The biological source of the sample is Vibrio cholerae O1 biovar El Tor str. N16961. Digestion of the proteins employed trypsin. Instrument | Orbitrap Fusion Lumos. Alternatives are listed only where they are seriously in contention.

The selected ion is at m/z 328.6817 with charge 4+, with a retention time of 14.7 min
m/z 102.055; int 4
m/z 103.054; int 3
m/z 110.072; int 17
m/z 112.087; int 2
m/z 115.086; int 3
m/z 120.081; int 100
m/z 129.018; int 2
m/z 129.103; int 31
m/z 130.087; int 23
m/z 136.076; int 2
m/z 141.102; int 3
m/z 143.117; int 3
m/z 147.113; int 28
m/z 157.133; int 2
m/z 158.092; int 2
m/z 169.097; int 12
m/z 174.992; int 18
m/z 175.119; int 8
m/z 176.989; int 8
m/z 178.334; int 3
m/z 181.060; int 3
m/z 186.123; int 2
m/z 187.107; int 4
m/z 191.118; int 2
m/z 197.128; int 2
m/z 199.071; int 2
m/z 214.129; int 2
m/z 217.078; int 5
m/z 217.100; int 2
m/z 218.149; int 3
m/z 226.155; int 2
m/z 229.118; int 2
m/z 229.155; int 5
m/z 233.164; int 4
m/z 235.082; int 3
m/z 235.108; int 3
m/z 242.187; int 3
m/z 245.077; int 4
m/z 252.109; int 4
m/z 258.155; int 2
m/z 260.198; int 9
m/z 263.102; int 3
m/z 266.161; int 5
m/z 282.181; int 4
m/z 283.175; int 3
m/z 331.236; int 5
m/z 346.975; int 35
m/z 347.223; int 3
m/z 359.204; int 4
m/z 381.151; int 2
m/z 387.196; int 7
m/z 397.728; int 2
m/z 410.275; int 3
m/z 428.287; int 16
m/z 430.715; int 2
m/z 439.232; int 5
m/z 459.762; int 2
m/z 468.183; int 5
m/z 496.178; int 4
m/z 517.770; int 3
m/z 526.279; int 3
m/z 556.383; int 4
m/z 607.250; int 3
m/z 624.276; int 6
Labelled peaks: {"147.113": "y1", "260.198": "y2", "331.236": "y3", "428.287": "y4", "556.383": "y5", "347.223": "y6 2+", "526.279": "y9 2+", "129.103": "y1-H2O", "130.087": "y1-NH3", "242.187": "y2-H2O", "410.275": "y4-H2O", "459.762": "y8-H2O 2+", "517.770": "y9-NH3 2+", "233.164": "a2", "141.102": "internal PA-CO", "169.097": "internal PA", "226.155": "internal KP", "235.108": "internal FD-CO", "245.077": "internal DE", "252.109": "internal NH", "263.102": "internal FD", "266.161": "internal HK", "282.181": "internal PAI", "381.151": "internal ENH", "496.178": "internal DENH", "102.055": "imm(E)", "110.072": "imm(H)", "120.081": "imm(F)"}
Candidate: LFDENHKPAIK
Confidence: 99%
Calculated mass: 1310.6983 Da; Precursor error: -0.4 ppm; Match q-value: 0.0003; Protein: Na(+)-translocating NADH-quinone reductase subunit C (nqrC, P0C6E0); Taxon: Vibrio cholerae